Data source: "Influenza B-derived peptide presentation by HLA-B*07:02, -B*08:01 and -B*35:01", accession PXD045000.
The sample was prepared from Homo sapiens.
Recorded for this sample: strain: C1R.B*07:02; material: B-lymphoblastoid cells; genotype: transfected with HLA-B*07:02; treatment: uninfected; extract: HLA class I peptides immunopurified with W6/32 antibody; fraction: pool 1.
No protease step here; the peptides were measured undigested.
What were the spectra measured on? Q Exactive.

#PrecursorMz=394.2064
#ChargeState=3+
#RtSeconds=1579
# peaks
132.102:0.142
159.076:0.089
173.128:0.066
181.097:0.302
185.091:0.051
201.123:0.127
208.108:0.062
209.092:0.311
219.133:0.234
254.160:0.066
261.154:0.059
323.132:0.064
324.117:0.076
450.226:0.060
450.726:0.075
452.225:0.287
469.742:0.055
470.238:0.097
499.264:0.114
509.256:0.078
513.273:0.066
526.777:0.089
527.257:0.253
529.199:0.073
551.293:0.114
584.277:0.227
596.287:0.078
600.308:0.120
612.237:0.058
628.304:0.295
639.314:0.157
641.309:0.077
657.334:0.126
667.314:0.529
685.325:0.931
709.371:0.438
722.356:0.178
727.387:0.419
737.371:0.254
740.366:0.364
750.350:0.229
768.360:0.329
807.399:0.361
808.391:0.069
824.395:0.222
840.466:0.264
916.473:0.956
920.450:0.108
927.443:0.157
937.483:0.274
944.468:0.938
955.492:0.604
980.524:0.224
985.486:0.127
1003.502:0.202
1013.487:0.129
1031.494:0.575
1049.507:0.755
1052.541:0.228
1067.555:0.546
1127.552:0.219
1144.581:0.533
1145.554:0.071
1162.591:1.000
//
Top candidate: QPDLTRNHSL
Chance of being right: 99%
PTMs: none
Formula: C49H81N17O17
Precursor mass error: -1.9 ppm
Intensity explained: 38%
Bond coverage: 7 of 9
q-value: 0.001
Organism: Homo sapiens
Neutral mass: 1179.597 Da
Ion assignments:
| m/z | ion |
|---|---|
| 132.102 | y1 |
| 219.133 | y2 |
| 470.238 | y4 |
| 727.387 | y6 |
| 840.466 | y7 |
| 955.492 | y8 |
| 1052.541 | y9 |
| 526.777 | y9²⁺ |
| 1049.507 | b9 |
| 201.123 | y2-H2O |
| 452.225 | y4-H2O |
| 709.371 | y6-H2O |
| 937.483 | y8-H2O |
| 469.742 | y8-NH3²⁺ |
| 208.108 | b2-H2O |
| 209.092 | b2-NH3 |
| 323.132 | b3-H2O |
| 324.117 | b3-NH3 |
| 808.391 | b7-NH3 |
| 944.468 | b8-H2O |
| 1031.494 | b9-H2O |
| 509.256 | TRNH internal |